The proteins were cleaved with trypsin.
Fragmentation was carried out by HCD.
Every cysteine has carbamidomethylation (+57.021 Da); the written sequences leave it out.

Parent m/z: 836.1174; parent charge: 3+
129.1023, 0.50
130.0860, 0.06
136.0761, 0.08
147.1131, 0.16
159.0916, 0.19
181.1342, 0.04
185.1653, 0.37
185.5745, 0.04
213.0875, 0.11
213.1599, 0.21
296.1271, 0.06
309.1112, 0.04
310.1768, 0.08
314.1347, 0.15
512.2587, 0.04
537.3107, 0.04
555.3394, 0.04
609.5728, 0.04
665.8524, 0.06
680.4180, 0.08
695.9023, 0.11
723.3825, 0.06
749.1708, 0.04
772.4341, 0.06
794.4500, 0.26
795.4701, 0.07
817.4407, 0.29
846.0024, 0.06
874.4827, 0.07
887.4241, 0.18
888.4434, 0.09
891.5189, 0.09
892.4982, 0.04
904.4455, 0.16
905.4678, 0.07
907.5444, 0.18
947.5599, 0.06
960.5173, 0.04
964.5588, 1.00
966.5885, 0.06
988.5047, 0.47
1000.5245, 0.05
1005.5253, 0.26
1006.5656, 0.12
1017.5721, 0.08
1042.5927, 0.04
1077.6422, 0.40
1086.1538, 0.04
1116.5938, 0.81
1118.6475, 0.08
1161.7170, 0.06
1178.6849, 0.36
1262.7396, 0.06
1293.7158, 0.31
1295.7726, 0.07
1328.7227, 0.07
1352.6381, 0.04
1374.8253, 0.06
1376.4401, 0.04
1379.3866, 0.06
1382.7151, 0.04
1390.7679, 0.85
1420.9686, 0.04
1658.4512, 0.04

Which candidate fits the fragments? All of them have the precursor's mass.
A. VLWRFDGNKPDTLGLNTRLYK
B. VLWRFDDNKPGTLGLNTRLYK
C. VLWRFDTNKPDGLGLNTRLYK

A; VLWRFDGNKPDTLGLNTRLYK. Matching the b and y ions to the spectrum gives 14 for A, 11 for B and 10 for C.

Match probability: 99%
Assignments: 964.5588 y8+, 1390.7679 y12+, 1116.5938 b9+, 129.1023 y1-H2O+, 988.5047 b8+, 1077.6422 y9+, 185.1653 a2+, 1178.6849 y10+, 1293.7158 y11+, 817.4407 b6+, 794.4500 y6+, 213.1599 b2+, 159.0916 imm W, 907.5444 y7+, 147.1131 y1+, 314.1347 internal PDT, 213.0875 internal PD, 310.1768 y2+, 136.0761 imm Y, 905.4678 b16-NH3++, 130.0860 y1-NH3+, 555.3394 b4+